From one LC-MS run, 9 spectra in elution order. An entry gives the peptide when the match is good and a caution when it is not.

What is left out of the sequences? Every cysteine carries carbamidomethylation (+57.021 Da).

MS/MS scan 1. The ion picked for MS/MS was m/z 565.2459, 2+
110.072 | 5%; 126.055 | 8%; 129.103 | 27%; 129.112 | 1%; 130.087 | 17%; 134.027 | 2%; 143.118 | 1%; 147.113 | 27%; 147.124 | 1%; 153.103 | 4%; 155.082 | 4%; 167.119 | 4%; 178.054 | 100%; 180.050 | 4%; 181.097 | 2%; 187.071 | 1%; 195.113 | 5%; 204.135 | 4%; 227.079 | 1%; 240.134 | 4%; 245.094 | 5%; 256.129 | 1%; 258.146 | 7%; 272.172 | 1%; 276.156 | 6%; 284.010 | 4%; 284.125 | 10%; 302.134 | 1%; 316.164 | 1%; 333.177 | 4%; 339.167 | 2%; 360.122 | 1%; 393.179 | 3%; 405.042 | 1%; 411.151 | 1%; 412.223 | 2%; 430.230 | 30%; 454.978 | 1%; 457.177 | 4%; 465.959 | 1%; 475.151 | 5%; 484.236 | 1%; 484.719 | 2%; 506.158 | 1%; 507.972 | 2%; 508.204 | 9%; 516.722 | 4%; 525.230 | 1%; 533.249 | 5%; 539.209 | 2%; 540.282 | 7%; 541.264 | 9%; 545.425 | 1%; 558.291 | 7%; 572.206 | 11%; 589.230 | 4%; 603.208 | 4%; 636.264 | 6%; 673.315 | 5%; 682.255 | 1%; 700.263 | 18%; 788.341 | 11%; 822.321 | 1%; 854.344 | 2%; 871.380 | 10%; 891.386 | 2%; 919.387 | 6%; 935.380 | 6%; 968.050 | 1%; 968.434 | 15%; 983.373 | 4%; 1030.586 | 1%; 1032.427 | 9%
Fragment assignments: 129.10 y1-H2O, 130.09 y1-NH3, 147.11 y1, 155.08 int(PG), 167.12 a2, 187.07 int(GE), 195.11 b2, 245.09 int(PM[+15.9949]), 258.15 y2-H2O, 276.16 y2, 284.13 int(PGE), 333.18 y3, 360.12 int(PM[+15.9949]D), 393.18 b4-CH4SO, 412.22 y4-H2O, 430.23 y4, 457.18 b4, 475.15 int(PM[+15.9949]DD), 484.72 y9-CH4SO++, 506.16 int(M[+15.9949]DDQ), 508.20 y9-NH3++, 516.72 y9++, 533.25 parent-CH4SO++, 540.28 y5-H2O, 541.26 y5-NH3, 558.29 y5, 572.21 b5, 603.21 int(PM[+15.9949]DDQ), 636.26 b6-CH4SO, 673.32 y6, 682.26 b6-H2O, 700.26 b6, 788.34 y7, 854.34 b8, 871.38 y8-CH4SO, 919.39 b9-CH4SO, 935.38 y8, 968.43 y9-CH4SO, 983.37 b9, 1032.43 y9
Leading candidate: PPM[+15.9949]DDQPGEK (prob. 99%)
Modified residues: oxidation on M3
Share of listed intensity explained: 65%
Protein's organism: Homo sapiens

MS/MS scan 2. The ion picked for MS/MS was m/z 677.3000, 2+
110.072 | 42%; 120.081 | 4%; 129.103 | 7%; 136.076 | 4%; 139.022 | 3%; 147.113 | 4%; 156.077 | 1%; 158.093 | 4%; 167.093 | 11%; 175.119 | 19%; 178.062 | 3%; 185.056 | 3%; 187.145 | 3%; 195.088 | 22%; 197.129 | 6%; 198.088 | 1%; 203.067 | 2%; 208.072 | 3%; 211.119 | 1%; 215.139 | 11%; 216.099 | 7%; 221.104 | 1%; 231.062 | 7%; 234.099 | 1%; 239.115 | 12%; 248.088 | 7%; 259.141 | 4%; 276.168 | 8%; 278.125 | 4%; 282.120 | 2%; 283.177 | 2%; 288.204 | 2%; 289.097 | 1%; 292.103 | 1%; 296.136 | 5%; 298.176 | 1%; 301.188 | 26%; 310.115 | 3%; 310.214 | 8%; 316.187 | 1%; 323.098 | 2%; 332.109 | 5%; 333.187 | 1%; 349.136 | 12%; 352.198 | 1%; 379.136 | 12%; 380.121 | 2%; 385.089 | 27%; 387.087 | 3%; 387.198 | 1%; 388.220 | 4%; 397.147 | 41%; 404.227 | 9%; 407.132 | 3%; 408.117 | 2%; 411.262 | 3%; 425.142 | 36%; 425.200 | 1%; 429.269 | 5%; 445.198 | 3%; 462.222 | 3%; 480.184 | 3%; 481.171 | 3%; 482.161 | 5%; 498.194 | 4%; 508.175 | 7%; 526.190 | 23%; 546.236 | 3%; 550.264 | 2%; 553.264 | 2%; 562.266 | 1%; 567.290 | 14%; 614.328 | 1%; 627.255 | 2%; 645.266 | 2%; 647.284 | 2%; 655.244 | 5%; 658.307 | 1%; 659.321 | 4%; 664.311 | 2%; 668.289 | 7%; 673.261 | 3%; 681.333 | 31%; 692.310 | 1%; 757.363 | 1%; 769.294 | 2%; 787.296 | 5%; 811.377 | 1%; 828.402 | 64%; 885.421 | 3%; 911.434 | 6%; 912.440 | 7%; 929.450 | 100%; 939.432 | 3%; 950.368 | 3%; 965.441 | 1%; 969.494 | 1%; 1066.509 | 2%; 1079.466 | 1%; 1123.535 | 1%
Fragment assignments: 110.07 immonium H, 120.08 immonium F, 136.08 immonium Y, 158.09 y1-NH3, 167.09 int(GH-CO), 175.12 y1, 195.09 int(GH), 203.07 a2, 211.12 int(HT-CO), 221.10 int(HT-H2O), 231.06 b2, 239.12 int(HT), 259.14 y2-NH3, 276.17 y2, 278.13 int(GHT-H2O), 296.14 int(GHT), 310.12 int(DGH), 387.20 y3-NH3, 397.15 a4, 404.23 y3, 407.13 b4-H2O, 425.14 b4, 498.19 a5, 508.18 b5-H2O, 526.19 b5, 550.26 y4-NH3, 553.26 y9-H2O++, 562.27 y9++, 567.29 y4, 645.27 a6, 655.24 b6-H2O, 664.31 y5-NH3, 668.29 parent-H2O++, 673.26 b6, 681.33 y5, 769.29 b7-H2O, 787.30 b7, 811.38 y6-NH3, 828.40 y6, 911.43 y7-H2O, 912.44 y7-H2O iso1, 929.45 y7, 950.37 b8, 1066.51 y8, 1123.54 y9
Leading candidate: DDGHTFNYQTR (prob. 90%)
Modified residues: none
Share of listed intensity explained: 70%
Protein's organism: Homo sapiens

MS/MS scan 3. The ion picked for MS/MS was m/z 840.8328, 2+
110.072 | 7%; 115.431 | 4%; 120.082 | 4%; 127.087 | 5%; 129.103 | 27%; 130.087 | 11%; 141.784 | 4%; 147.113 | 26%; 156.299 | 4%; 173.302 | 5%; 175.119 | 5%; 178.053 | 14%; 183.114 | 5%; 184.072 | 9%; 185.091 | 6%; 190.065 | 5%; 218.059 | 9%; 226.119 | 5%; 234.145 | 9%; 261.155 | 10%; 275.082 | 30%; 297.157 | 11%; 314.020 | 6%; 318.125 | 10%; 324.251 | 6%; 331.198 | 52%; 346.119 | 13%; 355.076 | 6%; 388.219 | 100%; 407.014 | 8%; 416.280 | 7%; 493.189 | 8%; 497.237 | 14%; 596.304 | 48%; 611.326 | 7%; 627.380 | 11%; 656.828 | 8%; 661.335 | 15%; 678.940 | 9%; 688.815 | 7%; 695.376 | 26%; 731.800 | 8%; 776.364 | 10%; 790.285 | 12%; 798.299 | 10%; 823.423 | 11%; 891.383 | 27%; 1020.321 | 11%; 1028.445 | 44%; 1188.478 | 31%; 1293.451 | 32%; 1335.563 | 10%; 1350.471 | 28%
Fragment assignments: 110.07 immonium H, 120.08 immonium F, 129.10 y1-H2O, 130.09 y1-NH3, 147.11 y1, 185.09 int(PS), 190.07 a2, 218.06 b2, 234.15 y2, 275.08 b3, 318.13 a4, 331.20 y3, 346.12 b4, 388.22 y4, 493.19 b5, 661.34 y6, 776.36 y7, 790.29 b7, 891.38 y8, 1020.32 b9, 1028.45 y9, 1188.48 y10, 1293.45 b11, 1335.56 y11, 1350.47 b12
Leading candidate: GCGAFCHDDCIGPSK (prob. 99%)
Modified residues: only the fixed ones
Share of listed intensity explained: 66%

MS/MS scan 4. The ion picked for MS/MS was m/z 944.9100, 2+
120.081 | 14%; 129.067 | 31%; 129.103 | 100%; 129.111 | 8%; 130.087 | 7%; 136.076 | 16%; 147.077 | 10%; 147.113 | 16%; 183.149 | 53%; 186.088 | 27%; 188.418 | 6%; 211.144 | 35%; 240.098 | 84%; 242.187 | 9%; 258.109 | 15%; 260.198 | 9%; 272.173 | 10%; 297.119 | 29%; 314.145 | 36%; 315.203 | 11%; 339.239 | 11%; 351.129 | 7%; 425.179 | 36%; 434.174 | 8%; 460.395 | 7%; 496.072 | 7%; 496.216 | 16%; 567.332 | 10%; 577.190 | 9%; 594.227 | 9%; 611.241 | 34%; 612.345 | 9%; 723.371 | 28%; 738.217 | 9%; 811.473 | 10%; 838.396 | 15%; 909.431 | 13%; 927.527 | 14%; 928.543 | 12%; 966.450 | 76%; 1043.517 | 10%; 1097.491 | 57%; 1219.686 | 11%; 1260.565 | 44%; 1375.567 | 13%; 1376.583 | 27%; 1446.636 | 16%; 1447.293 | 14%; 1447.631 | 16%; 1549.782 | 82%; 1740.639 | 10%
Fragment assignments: 120.08 immonium F, 129.07 int(GA), 129.10 y1-H2O, 130.09 y1-NH3, 136.08 immonium Y, 147.11 y1, 186.09 int(QG), 240.10 b2-H2O, 242.19 y2-H2O, 258.11 b2, 260.20 y2, 297.12 b3-H2O, 314.15 int(QGQ), 425.18 b4-H2O, 496.22 b5-H2O, 611.24 b6-H2O, 723.37 y6, 838.40 y7, 909.43 y8, 966.45 y9, 1097.49 y10, 1260.57 y11, 1375.57 y12, 1446.64 y13, 1447.63 y13 iso1
Leading candidate: EQGQADYMGADSFDNIK (prob. 99%)
Modified residues: none
Share of listed intensity explained: 65%
Protein's organism: Homo sapiens

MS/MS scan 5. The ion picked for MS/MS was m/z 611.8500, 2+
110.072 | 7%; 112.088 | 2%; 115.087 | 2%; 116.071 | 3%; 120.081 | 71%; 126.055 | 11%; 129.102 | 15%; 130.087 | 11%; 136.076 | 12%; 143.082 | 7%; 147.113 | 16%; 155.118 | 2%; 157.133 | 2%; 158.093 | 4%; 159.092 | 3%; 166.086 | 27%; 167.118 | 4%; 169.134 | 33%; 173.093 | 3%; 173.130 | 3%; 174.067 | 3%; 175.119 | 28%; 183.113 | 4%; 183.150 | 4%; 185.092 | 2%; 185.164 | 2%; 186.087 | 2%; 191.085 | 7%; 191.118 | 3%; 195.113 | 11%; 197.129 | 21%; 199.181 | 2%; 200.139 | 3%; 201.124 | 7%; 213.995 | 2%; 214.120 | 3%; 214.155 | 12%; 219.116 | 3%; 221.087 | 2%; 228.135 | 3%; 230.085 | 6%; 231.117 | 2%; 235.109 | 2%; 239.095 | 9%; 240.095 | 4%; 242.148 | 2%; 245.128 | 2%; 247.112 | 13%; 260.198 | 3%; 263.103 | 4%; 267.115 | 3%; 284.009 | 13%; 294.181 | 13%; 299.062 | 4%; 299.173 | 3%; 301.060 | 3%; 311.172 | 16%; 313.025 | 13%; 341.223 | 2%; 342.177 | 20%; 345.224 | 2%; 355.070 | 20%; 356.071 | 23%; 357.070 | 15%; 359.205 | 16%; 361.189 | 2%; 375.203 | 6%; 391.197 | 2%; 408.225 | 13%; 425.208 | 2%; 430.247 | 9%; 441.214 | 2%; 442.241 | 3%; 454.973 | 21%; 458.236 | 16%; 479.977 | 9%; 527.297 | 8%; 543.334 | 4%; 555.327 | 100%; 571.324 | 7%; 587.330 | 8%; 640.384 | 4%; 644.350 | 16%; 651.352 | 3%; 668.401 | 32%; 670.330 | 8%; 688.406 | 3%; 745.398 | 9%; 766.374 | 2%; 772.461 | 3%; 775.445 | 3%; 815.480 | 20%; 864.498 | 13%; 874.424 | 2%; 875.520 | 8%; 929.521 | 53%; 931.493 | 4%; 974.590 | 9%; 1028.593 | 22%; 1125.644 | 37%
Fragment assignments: 112.09 immonium R-NH3, 120.08 immonium F, 158.09 y1-NH3, 167.12 a2, 169.13 int(PV-CO), 175.12 y1, 185.09 int(PS), 195.11 b2, 197.13 int(PV), 214.12 int(VN), 245.13 y2-NH3, 294.18 b3, 311.17 int(PVN), 342.18 y3-NH3, 359.21 y3, 361.19 int(VNF), 375.20 int(NFL), 391.20 b4-NH3, 408.23 b4, 555.33 y5, 571.32 int(PVNFL), 651.35 b6-NH3, 815.48 y7, 864.50 b8, 929.52 y8, 1028.59 y9, 1125.64 y10
Leading candidate: PPVNFLPVPSR (prob. 99%)
Modified residues: none
Share of listed intensity explained: 50%
Protein's organism: Homo sapiens

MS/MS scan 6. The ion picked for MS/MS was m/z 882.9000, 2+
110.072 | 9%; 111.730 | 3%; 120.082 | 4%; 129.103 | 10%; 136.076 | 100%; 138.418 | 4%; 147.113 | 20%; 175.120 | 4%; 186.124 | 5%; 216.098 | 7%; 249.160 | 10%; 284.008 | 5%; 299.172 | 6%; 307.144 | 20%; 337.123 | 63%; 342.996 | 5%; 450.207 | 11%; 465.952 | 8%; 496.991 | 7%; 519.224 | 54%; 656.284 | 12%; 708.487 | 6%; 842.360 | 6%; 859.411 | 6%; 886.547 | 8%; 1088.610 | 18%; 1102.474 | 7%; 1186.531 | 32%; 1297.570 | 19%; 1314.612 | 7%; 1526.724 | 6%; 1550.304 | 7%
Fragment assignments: 110.07 immonium H, 129.10 y1-H2O, 136.08 immonium Y, 147.11 y1, 299.17 int(LQG), 307.14 y2, 519.22 y4, 656.28 y5, 842.36 y6, 1186.53 y10, 1297.57 y11-NH3
Leading candidate: [+43.0058]-MYLQGSTVWHPDCK (prob. 99%)
Modified residues: carbamylation on the N-terminus
Share of listed intensity explained: 59%
Protein's organism: Homo sapiens

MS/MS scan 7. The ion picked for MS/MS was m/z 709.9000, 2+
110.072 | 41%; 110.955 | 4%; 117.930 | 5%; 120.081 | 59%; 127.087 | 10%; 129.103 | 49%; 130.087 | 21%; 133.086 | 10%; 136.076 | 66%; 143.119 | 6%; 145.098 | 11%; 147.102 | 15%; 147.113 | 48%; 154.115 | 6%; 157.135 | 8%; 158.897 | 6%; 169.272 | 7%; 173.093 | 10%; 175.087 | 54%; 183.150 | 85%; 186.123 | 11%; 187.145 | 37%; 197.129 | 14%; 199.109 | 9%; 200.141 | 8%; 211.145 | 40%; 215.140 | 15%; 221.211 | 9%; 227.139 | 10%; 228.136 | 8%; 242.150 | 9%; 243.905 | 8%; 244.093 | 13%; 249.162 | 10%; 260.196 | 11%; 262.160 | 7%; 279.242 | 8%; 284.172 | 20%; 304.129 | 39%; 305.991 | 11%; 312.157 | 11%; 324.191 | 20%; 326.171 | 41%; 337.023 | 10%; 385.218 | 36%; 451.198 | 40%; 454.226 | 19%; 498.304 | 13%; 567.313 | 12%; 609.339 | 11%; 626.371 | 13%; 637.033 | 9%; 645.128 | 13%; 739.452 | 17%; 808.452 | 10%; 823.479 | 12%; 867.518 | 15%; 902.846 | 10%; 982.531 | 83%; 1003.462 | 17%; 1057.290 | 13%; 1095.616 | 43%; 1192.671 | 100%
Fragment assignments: 110.07 immonium H, 129.10 y1-H2O, 130.09 y1-NH3, 147.11 y1, 227.14 b2, 284.17 y2, 324.19 b3, 326.17 int(PLD), 385.22 y3, 498.30 y4, 567.31 int(PLDQL), 609.34 y5-NH3, 626.37 y5, 739.45 y6, 982.53 y8, 1095.62 y9, 1192.67 y10
Leading candidate: [+42.0106]-ALPLDQLQITHK (prob. 90%)
Modified residues: acetylation on the N-terminus
Share of listed intensity explained: 42%
Protein's organism: Homo sapiens

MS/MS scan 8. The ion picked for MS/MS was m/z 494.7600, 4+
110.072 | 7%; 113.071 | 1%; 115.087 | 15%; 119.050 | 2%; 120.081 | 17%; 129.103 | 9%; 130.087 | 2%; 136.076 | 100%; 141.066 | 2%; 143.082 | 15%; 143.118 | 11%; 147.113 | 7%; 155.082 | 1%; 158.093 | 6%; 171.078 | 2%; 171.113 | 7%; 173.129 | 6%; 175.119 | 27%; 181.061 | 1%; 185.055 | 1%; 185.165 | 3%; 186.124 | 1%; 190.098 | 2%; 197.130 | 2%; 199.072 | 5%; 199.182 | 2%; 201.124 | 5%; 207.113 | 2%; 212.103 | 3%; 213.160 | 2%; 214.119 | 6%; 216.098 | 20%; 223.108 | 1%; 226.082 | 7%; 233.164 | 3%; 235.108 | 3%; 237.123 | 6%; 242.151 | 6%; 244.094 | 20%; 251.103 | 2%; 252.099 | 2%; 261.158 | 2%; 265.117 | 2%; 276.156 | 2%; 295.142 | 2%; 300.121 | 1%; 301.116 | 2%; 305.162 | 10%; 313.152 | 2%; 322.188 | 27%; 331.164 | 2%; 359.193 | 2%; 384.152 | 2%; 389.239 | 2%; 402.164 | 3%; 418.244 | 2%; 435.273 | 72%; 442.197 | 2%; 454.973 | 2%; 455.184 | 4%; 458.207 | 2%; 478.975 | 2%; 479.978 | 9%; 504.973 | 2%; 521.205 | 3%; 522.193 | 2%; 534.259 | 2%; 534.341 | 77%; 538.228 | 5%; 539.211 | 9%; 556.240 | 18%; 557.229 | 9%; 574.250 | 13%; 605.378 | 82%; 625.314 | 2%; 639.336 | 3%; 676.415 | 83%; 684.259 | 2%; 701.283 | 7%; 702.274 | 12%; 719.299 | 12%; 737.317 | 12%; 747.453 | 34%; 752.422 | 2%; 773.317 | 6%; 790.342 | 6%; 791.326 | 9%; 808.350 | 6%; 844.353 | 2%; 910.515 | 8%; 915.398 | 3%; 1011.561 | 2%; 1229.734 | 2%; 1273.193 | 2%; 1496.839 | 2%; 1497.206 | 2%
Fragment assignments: 110.07 immonium H, 115.09 int(AA-CO), 120.08 immonium F, 136.08 immonium Y, 143.08 int(AA), 143.12 int(VA-CO), 158.09 y1-NH3, 171.11 int(VA), 175.12 y1, 185.17 int(VL-CO), 207.11 int(YA-CO), 213.16 int(VL), 214.12 int(AAA), 233.16 int(LF-CO), 235.11 int(YA), 237.12 int(TY-CO), 242.15 int(AAV), 261.16 int(LF), 265.12 int(TY), 305.16 b5++, 322.19 y2, 418.24 y3-NH3, 435.27 y3, 534.34 y4, 605.38 y5, 676.42 y6, 747.45 y7, 910.52 y8, 1011.56 y9
Leading candidate: LHSRN[+0.9840]EGVATYAAAVLFR (prob. 45%) / LHSRNEGVATYAAAVLFR selected as M+1 (prob. 45%)
The extra dalton could be deamidation or an isotope peak.
Protein's organism: Homo sapiens

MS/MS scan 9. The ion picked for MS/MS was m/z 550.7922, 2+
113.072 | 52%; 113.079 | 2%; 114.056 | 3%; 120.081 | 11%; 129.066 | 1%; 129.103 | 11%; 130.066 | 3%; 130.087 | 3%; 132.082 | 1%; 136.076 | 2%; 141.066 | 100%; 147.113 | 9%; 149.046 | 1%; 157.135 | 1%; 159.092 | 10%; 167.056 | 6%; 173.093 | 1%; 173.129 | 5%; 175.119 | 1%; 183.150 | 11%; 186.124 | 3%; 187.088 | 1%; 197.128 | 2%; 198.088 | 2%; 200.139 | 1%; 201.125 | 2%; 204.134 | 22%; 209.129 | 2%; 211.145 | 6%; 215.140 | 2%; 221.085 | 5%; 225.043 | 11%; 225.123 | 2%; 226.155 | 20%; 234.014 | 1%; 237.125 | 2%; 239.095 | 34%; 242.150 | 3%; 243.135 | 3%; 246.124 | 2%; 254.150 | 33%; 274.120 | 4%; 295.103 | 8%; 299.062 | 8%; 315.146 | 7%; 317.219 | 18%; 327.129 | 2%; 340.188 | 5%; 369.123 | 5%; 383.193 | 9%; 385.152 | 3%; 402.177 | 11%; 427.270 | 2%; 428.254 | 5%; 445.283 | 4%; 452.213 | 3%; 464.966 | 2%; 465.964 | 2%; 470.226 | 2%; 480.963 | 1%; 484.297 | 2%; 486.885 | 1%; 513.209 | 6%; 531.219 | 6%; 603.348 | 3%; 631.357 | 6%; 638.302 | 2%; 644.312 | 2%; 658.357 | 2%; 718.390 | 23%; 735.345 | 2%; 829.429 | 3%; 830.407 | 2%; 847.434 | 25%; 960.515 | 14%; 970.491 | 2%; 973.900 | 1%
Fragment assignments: 113.07 a1, 129.10 y1-H2O, 130.09 y1-NH3, 141.07 b1, 147.11 y1, 159.09 immonium W, 186.12 y2-H2O, 204.13 y2, 215.14 int(LE-CO), 225.12 int(LE-H2O), 226.16 a2, 242.15 int(QI), 243.14 int(LE), 246.12 int(SW-CO), 254.15 b2, 274.12 int(SW), 315.15 int(WQ), 317.22 y3, 383.19 b3, 402.18 int(SWQ), 427.27 y4-H2O, 428.25 y4-NH3, 452.21 b4-H2O, 470.23 b4, 531.22 int(ESWQ), 631.36 y5, 718.39 y6, 829.43 y7-H2O, 830.41 y7-NH3, 847.43 y7, 960.52 y8
Leading candidate: [+43.0058]-PLESWQIGK (prob. 99%)
Modified residues: carbamylation on the N-terminus
Share of listed intensity explained: 69%
Protein's organism: Homo sapiens

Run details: Species sampled: Homo sapiens. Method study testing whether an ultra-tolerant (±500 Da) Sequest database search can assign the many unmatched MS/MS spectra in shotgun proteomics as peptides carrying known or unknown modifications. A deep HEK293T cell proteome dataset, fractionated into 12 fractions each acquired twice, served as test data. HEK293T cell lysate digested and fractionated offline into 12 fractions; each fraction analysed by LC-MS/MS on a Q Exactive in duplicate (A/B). Recorded for this sample: strain: HEK293T; material: cells; method: Q Exactive, data-dependent MS/MS. Fragmentation technique: HCD.